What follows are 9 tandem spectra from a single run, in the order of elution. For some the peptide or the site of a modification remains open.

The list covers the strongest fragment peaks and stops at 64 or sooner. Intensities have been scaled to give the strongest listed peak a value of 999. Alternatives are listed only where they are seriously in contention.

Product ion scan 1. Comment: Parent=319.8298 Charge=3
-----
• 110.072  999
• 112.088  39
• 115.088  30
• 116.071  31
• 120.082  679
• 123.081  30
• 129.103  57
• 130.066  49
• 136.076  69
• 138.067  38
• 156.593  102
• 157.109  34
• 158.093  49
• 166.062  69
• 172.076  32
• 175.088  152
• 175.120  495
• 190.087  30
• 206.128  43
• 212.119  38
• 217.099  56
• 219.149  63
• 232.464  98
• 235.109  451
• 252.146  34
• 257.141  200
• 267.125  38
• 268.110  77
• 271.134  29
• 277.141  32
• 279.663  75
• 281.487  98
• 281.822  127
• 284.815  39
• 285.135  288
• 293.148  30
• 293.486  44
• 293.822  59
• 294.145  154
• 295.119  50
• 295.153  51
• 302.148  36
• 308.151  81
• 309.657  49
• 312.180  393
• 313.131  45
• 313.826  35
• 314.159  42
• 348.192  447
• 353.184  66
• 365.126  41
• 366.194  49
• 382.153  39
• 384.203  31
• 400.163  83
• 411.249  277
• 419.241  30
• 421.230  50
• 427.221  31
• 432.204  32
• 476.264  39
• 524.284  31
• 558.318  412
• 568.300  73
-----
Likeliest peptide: N(deam)FHFVHR
Estimated probability: 0.98
Modifications: deamidation on N1
Matched intensity: 72%
Residues the ladder does not order: none
Peak annotations: 110.07 (imm. H), 112.09 (imm. R-NH3), 120.08 (imm. F), 156.59 (y2^2), 157.11 (y1-H2O), 158.09 (y1-NH3), 175.12 (y1), 206.13 (y3^2), 232.46 (y5^3), 235.11 (a2), 257.14 (internal FH-CO), 279.66 (y4^2), 281.49 (y6^3), 285.14 (internal FH), 295.15 (y2-NH3), 312.18 (y2), 313.83 (prec-H2O^3), 348.19 (y5^2), 382.15 (b3-H2O), 384.20 (internal HFV), 400.16 (b3), 411.25 (y3), 432.20 (internal FHF), 558.32 (y4)

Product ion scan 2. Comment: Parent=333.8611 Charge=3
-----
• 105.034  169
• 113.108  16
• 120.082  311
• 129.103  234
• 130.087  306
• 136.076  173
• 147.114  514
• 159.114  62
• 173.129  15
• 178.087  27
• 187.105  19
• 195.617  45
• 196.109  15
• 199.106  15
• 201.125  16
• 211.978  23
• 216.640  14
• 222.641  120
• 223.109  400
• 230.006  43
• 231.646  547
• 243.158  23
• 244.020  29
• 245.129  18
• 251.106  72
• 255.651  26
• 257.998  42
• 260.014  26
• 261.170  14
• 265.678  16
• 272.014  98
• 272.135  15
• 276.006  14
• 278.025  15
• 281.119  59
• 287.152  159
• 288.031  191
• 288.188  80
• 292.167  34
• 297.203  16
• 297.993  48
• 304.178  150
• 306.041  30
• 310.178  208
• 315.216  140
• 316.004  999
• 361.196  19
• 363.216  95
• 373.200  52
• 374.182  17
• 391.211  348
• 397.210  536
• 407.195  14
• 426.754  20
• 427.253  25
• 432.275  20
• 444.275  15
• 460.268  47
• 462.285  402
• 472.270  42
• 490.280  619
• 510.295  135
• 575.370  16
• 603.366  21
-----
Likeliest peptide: FRSVISYK
Estimated probability: 0.99
Modifications: none
Matched intensity: 62%
Residues the ladder does not order: none
Peak annotations: 120.08 (imm. F), 129.10 (y1-H2O), 130.09 (y1-NH3), 136.08 (imm. Y), 147.11 (y1), 173.13 (internal IS-CO), 187.11 (b3-H2O^2), 196.11 (b3^2), 199.11 (y3^2), 201.13 (internal IS), 223.11 (internal SY-CO), 251.11 (internal SY), 255.65 (y4^2), 287.15 (b2-NH3), 292.17 (y2-H2O), 304.18 (b2), 310.18 (y2), 363.22 (a3), 373.20 (b3-H2O), 374.18 (b3-NH3), 391.21 (b3), 397.21 (y3), 426.75 (y7^2), 462.29 (a4), 472.27 (b4-H2O), 490.28 (b4), 510.30 (y4), 575.37 (a5), 603.37 (b5)

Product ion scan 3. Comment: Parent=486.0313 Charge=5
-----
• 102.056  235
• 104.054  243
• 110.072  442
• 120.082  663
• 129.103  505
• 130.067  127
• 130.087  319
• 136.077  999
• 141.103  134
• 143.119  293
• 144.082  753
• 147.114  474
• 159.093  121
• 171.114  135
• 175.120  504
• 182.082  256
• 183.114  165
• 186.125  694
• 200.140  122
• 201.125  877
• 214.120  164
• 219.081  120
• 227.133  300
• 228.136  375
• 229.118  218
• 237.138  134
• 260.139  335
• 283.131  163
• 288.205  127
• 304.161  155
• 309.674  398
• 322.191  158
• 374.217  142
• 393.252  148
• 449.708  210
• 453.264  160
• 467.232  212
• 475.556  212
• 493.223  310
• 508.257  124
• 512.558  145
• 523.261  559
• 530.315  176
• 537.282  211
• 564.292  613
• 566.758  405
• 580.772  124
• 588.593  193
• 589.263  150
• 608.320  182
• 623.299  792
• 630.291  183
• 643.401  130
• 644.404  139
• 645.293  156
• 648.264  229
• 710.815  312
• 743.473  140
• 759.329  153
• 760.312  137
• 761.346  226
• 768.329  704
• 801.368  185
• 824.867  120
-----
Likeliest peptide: LAHGGQVN(deam)LDMEDHRDEDFVK
Estimated probability: 0.85
Close rivals: LAHGGQVNLDMEDHRDEDFVK with an M+1 precursor 0.15
The 1 Da shift has two readings: isotope or deamidation.
Modifications: deamidation on N8
Matched intensity: 34%
Residues the ladder does not order: L1-H3, G4-Q6, H14-D18, F19-V20
Peak annotations, assuming the first: 102.06 (imm. E), 104.05 (imm. M), 110.07 (imm. H), 120.08 (imm. F), 129.10 (y1-H2O), 130.09 (y1-NH3), 147.11 (y1), 322.19 (b3), 393.25 (y3), 512.56 (y12^3), 523.26 (y8^2), 564.29 (b6), 580.77 (y9^2), 588.59 (y14^3), 645.29 (y10^2), 710.82 (y11^2), 759.33 (y12-H2O^2), 768.33 (y12^2), 824.87 (y13^2)

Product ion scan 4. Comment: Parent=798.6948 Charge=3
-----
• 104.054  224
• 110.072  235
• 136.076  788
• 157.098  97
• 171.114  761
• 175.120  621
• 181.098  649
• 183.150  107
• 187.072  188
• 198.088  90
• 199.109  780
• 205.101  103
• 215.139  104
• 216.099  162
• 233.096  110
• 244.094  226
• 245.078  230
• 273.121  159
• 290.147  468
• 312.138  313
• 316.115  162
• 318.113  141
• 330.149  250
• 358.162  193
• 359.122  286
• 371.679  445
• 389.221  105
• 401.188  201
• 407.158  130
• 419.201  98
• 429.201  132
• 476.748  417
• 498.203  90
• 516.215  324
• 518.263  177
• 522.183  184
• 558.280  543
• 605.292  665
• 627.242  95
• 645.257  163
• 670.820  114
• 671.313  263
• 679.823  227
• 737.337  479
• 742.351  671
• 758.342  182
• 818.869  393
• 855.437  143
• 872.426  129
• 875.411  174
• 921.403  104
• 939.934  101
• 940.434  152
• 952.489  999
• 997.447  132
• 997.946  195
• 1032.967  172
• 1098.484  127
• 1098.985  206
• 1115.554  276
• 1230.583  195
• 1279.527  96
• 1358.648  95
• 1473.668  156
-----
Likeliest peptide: PTMADELYN(deam)QDYPIHSVEDR
Estimated probability: 0.98
Modifications: deamidation on N9
Matched intensity: 96%
Residues the ladder does not order: P1-T2, V17-E18
Peak annotations: 104.05 (imm. M), 110.07 (imm. H), 136.08 (imm. Y), 171.11 (a2), 175.12 (y1), 181.10 (b2-H2O), 187.07 (internal AD), 199.11 (b2), 205.10 (internal TM-CO), 216.10 (internal N(deam)Q-CO), 233.10 (internal TM), 244.09 (internal N(deam)Q), 245.08 (internal DE), 273.12 (y2-NH3), 290.15 (y2), 312.14 (b3-H2O), 316.12 (internal ADE), 318.11 (internal MAD), 330.15 (b3), 358.16 (internal DEL), 359.12 (internal N(deam)QD), 371.68 (y6^2), 401.19 (b4), 407.16 (internal YN(deam)Q), 429.20 (internal ADEL), 476.75 (y8^2), 498.20 (b5-H2O), 516.22 (b5), 518.26 (y4), 522.18 (internal YN(deam)QD), 558.28 (y9^2), 605.29 (y5), 627.24 (b6-H2O), 645.26 (b6), 670.82 (y11-H2O^2), 671.31 (y11-NH3^2), 679.82 (y11^2), 737.34 (y12^2), 742.35 (y6), 758.34 (b7), 818.87 (y13^2), 855.44 (y7), 875.41 (y14^2), 921.40 (b8), 939.93 (y15^2), 940.43 (y15^2 13C), 952.49 (y8), 997.45 (y16^2), 997.95 (y16^2 13C), 1032.97 (y17^2), 1098.48 (y18^2), 1098.99 (y18^2 13C), 1115.55 (y9), 1230.58 (y10), 1279.53 (b11), 1358.65 (y11), 1473.67 (y12)

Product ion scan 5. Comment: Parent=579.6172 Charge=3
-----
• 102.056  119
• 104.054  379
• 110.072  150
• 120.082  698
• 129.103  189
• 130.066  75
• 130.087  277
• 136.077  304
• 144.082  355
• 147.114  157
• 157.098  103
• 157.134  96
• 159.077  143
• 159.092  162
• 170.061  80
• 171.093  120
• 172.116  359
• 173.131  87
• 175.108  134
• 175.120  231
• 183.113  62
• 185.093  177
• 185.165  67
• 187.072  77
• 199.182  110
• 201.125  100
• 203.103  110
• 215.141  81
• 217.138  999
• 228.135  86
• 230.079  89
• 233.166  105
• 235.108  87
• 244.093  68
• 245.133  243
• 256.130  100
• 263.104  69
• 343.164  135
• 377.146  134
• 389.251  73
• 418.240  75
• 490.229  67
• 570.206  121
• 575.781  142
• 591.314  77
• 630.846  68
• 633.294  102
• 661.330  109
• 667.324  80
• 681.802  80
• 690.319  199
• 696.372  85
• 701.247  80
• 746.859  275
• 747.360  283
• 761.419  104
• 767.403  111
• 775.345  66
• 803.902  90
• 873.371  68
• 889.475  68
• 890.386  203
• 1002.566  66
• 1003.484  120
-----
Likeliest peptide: MLLNDFLNDQN(deam)RDK
Estimated probability: 0.70
Close rivals: MLLNDFLNDQ(deam)NRDK 0.25
The fragments leave the site open.
Peak annotations, assuming the first: 104.05 (imm. M), 120.08 (imm. F), 129.10 (y1-H2O), 130.09 (y1-NH3), 147.11 (y1), 217.14 (a2), 228.14 (internal LN), 230.08 (internal ND), 235.11 (internal DF-CO), 244.09 (internal DQ), 245.13 (b2), 263.10 (internal DF), 343.16 (internal LND), 377.15 (internal NDF), 418.24 (y3), 490.23 (internal LNDF), 575.78 (y9^2), 633.29 (y10^2), 661.33 (y5), 681.80 (y11-NH3^2), 690.32 (y11^2), 746.86 (y12^2), 747.36 (y12^2 13C), 873.37 (y7-NH3), 1003.48 (y8)

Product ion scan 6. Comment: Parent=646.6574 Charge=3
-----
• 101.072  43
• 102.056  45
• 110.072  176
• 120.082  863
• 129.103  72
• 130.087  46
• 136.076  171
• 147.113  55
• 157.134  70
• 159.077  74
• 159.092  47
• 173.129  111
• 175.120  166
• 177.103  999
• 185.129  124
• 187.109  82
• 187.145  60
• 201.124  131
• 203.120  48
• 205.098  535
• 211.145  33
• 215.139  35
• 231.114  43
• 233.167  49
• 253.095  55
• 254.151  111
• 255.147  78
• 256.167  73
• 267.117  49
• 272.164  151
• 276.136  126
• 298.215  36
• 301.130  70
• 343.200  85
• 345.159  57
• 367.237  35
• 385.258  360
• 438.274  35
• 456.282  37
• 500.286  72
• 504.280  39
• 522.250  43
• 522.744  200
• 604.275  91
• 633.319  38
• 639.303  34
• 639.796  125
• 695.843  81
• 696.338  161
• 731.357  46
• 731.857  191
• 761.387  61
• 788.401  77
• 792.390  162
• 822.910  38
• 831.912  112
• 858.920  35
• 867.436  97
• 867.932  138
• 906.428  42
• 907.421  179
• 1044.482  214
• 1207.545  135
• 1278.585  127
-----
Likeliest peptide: GFASLALAYHN(deam)YEDLPR
Estimated probability: 0.99
Modifications: deamidation on N11
Matched intensity: 86%
Residues the ladder does not order: G1-F2, Y12-E13, L15-P16
Peak annotations: 102.06 (imm. E), 110.07 (imm. H), 120.08 (imm. F), 136.08 (imm. Y), 157.13 (internal LA-CO), 159.08 (internal AS), 173.13 (internal SL-CO), 175.12 (y1), 177.10 (a2), 185.13 (internal LA), 201.12 (internal SL), 205.10 (b2), 211.15 (internal LP), 253.10 (internal HN(deam)), 254.15 (internal ASL-H2O), 255.15 (y2-NH3), 256.17 (internal ALA), 272.16 (internal ASL), 276.14 (b3), 298.22 (internal LAL), 301.13 (internal YH), 343.20 (internal ASLA), 345.16 (b4-H2O), 385.26 (y3), 500.29 (y4), 522.74 (y8^2), 604.28 (y9^2), 639.80 (y10^2), 696.34 (y11^2), 731.86 (y12^2), 788.40 (y13^2), 792.39 (y6), 822.91 (y14-H2O^2), 831.91 (y14^2), 858.92 (y15-NH3^2), 867.44 (y15^2), 867.93 (y15^2 13C), 907.42 (y7), 1044.48 (y8), 1207.55 (y9), 1278.59 (y10)

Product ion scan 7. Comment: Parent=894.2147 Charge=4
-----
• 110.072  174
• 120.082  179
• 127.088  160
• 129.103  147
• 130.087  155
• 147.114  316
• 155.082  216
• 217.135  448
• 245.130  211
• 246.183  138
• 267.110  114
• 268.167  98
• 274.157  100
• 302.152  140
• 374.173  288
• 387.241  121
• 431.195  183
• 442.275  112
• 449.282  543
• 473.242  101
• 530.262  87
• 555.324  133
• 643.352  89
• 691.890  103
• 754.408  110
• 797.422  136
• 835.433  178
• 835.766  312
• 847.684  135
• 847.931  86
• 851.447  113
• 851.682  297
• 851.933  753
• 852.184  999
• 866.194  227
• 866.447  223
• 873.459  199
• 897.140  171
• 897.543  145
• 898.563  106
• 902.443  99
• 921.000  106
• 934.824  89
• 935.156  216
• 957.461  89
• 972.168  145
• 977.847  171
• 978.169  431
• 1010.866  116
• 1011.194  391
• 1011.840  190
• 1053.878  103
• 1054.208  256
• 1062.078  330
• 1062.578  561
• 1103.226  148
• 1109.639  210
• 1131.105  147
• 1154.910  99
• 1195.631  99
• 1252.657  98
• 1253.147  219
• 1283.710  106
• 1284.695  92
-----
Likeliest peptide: IGPFEVENALN(deam)EHPSVAESAVVSSPDPIRGEVVK
Estimated probability: 0.80
Close rivals: IGPFEVEN(deam)ALNEHPSVAESAVVSSPDPIRGEVVK 0.05; other 0.15
The fragments leave the site open.
Peak annotations, assuming the first: 110.07 (imm. H), 120.08 (imm. F), 129.10 (y1-H2O), 130.09 (y1-NH3), 147.11 (y1), 246.18 (y2), 268.17 (b3), 302.15 (internal GPF), 374.17 (internal PFE), 431.20 (internal GPFE), 449.28 (y8^2), 473.24 (internal PFEV), 555.32 (y10^2), 643.35 (b6), 691.89 (y13^2), 835.43 (y24^3), 835.77 (y24^3 13C), 851.68 (y32^4), 851.93 (y32^4 13C), 852.18 (y32^4 13C2), 897.54 (y8), 934.82 (y27^3), 935.16 (y27^3 13C), 957.46 (b9), 977.85 (y28^3), 1010.87 (y29^3), 1011.19 (y29^3 13C), 1053.88 (y30^3), 1054.21 (y30^3 13C), 1062.08 (y21^2), 1062.58 (y21^2 13C), 1109.64 (y10), 1252.66 (y24^2), 1283.71 (y12)

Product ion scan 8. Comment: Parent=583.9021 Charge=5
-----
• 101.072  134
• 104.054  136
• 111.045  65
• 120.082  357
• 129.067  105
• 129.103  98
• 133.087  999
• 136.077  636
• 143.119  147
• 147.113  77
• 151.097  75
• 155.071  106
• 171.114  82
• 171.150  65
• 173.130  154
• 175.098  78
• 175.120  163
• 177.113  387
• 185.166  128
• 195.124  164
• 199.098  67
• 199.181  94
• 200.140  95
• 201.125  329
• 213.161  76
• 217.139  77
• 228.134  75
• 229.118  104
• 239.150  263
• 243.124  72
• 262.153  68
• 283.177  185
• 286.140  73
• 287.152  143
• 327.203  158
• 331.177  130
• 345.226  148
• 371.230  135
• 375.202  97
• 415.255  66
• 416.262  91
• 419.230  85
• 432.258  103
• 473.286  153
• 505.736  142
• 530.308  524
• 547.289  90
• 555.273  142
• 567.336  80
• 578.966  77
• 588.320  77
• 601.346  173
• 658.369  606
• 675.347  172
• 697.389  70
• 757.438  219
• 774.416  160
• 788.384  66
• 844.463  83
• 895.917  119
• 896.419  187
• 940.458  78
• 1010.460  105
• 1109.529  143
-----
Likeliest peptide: VSDSISAQYPVVDHEFDAVVVGAGGAGLR
Estimated probability: 0.90
Modifications: none
Matched intensity: 35%
Residues the ladder does not order: V1-Q8, Y9-V20, G27-L28
Peak annotations: 101.07 (imm. Q), 120.08 (imm. F), 136.08 (imm. Y), 175.12 (y1), 228.13 (internal VGA), 286.14 (internal DAV), 327.20 (internal VVGA), 345.23 (y3), 416.26 (y4), 473.29 (y5), 530.31 (y6), 601.35 (y7), 658.37 (y8), 757.44 (y9), 788.38 (b8)

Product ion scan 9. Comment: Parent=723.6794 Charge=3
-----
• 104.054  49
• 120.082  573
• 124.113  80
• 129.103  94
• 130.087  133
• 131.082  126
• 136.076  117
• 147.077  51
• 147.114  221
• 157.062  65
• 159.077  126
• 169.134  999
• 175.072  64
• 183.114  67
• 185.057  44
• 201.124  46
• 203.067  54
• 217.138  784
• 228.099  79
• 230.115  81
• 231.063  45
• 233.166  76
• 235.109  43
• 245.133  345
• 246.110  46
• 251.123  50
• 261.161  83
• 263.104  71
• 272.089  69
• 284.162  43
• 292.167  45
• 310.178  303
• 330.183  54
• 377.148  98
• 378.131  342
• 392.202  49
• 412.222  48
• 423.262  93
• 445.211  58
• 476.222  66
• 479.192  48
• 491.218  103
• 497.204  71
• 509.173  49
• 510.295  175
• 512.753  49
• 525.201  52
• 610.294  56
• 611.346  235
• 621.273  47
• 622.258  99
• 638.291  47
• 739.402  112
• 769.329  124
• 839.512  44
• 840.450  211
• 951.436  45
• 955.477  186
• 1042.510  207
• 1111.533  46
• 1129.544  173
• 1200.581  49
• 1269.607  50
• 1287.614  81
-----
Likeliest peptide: LMFN(deam)DFLSASSDTQTSLYK
Estimated probability: 0.99
Modifications: deamidation on N4
Matched intensity: 77%
Residues the ladder does not order: L1-M2, N4-D5
Peak annotations: 104.05 (imm. M), 120.08 (imm. F), 129.10 (y1-H2O), 130.09 (y1-NH3), 131.08 (internal SA-CO), 136.08 (imm. Y), 147.08 (y2-NH3^2), 147.11 (y1), 157.06 (internal SS-H2O), 159.08 (internal SA), 175.07 (internal SS), 183.11 (internal LS-H2O), 185.06 (internal SD-H2O), 201.12 (internal LS), 203.07 (internal SD), 217.14 (a2), 228.10 (internal SAS-H2O), 230.12 (internal TQ), 231.06 (internal N(deam)D), 233.17 (internal FL-CO), 235.11 (internal FN(deam)-CO), 245.13 (b2), 246.11 (internal SAS), 261.16 (internal FL), 263.10 (internal FN(deam)), 292.17 (y2-H2O), 310.18 (y2), 378.13 (internal FN(deam)D), 392.20 (b3), 423.26 (y3), 491.22 (internal N(deam)DFL), 509.17 (internal MFN(deam)D), 510.30 (y4), 512.75 (y9-H2O^2), 525.20 (internal FN(deam)DF), 611.35 (y5), 622.26 (b5), 739.40 (y6), 769.33 (b6), 840.45 (y7), 951.44 (b8-H2O), 955.48 (y8), 1042.51 (y9), 1111.53 (y10-H2O), 1129.54 (y10), 1200.58 (y11), 1269.61 (y12-H2O), 1287.61 (y12)

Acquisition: The specimen is from Homo sapiens. Sample conditions: method: Q Exactive, LC-MS/MS. Protein cleavage by trypsin. Fragmentation was carried out by HCD.